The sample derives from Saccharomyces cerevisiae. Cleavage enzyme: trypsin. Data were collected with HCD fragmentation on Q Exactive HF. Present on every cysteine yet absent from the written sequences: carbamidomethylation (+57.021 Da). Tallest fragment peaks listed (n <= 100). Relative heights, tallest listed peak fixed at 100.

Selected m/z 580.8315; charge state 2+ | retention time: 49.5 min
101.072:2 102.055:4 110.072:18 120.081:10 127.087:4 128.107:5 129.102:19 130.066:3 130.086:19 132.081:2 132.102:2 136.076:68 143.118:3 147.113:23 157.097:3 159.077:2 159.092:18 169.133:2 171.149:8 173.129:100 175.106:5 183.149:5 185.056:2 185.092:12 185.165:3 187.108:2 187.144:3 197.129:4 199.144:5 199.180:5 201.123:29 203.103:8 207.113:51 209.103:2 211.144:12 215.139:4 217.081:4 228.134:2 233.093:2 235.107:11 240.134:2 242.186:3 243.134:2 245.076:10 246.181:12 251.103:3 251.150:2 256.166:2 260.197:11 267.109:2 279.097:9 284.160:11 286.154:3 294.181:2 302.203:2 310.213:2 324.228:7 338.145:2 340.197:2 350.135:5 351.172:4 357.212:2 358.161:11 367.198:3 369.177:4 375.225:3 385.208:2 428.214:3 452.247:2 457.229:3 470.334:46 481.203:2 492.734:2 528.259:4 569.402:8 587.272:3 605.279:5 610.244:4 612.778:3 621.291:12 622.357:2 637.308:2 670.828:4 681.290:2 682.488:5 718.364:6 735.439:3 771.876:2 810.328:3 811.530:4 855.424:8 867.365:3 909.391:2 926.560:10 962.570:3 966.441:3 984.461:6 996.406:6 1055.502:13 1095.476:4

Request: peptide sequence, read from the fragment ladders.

In neutral form, the 2+ precursor at m/z 580.8315 has a mass of 1159.648 Da.

y-ion ladder, read starting at the C-terminus, from H2O plus a proton (19.018):
y1 147.113: +128.095 = K
y2 260.197: +113.084 = L/I
y4 470.334: +210.137 = possibly L/I + P
y5 569.402: +99.068 = V
y6 682.488: +113.086 = L/I
y7 811.530: +129.042 = E
y8 926.560: +115.030 = D
Last y ion to whole peptide (MH+): 234.10 = possibly A + Y, or F + S, or H + P

Starting from a proton (1.007), the b series reads from the N-terminus:
b2 235.107: +234.100 = possibly A + Y, or F + S, or H + P
b3 350.135: +115.028 = D

From these steps alone: (234.100 Da)DELV(210.137 Da)LK. I and L are not distinguished.

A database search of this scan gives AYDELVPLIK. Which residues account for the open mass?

234.100: AY, 234.100 by calculation
210.137: PL, 210.137 by calculation
Whole peptide: calculated 1159.649 Da, measured 1159.648.

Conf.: 0.99
Assignments:
mz,ion
102.055,immonium E
129.102,y1-H2O
130.086,y1-NH3
136.076,immonium Y
147.113,y1
207.113,a2
235.107,b2
242.186,y2-H2O
260.197,y2
310.213,internal LVP
324.228,internal PLI
350.135,b3
358.161,internal DEL
457.229,internal DELV
470.334,y4
569.402,y5
682.488,y6
811.530,y7
926.560,y8